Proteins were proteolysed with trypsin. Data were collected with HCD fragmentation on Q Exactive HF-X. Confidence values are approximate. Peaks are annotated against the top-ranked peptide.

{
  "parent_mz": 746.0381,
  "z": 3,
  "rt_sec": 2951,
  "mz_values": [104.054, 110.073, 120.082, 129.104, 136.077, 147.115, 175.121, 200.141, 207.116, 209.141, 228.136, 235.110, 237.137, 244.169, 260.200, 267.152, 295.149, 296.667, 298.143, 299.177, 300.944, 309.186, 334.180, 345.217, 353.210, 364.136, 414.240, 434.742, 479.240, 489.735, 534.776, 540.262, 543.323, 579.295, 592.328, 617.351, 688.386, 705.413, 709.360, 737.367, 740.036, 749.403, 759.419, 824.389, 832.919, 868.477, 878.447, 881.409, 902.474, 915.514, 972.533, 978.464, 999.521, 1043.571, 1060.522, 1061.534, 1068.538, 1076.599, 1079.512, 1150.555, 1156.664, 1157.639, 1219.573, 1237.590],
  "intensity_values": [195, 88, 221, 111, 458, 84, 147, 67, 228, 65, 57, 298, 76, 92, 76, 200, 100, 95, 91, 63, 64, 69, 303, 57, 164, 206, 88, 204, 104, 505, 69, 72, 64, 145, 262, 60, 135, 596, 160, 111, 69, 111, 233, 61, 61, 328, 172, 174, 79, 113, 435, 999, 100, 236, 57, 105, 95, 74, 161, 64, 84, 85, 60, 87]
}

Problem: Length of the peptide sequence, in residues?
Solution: Residues: 19.

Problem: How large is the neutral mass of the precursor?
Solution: 2235.092 Da, the result of (m/z minus 1.00728) times 3.

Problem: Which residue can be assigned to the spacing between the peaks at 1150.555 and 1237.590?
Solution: The step is 87.035; serine (S) has residue mass 87.032 and matches it.

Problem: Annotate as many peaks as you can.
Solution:
175.121 y1 +R
709.360 y5
824.389 y6 +D
881.409 y7 +G
978.464 y8 +P
489.735 y8^2
1079.512 y9 +T
540.262 y9^2
1150.555 y10 +A
1237.590 y11 +S
237.137 b2 +HV
479.240 b4 +NQ
592.328 b5 +I
296.667 b5^2
705.413 b6 +I
353.210 b6^2
868.477 b7 +Y
434.742 b7^2
999.521 b8 +M
579.295 b10^2 +SA
1219.573 y11-H2O
688.386 b6-NH3
1068.538 b9-H2O
534.776 b9-H2O^2
209.141 a2
740.036 prec-H2O^3
104.054 immonium M
110.073 immonium H
136.077 immonium Y

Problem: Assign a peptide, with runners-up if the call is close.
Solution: HVNQIIYMSATPGDYELER, probability 99%
Likely co-fragmented peptide: SFVLAGGVAANSQLR, charge 2, m/z 745.42; its peaks: b2 235.110, b3 334.180, y7 759.419, y9 915.514, y10 972.533, y11 1043.571, y12 1156.664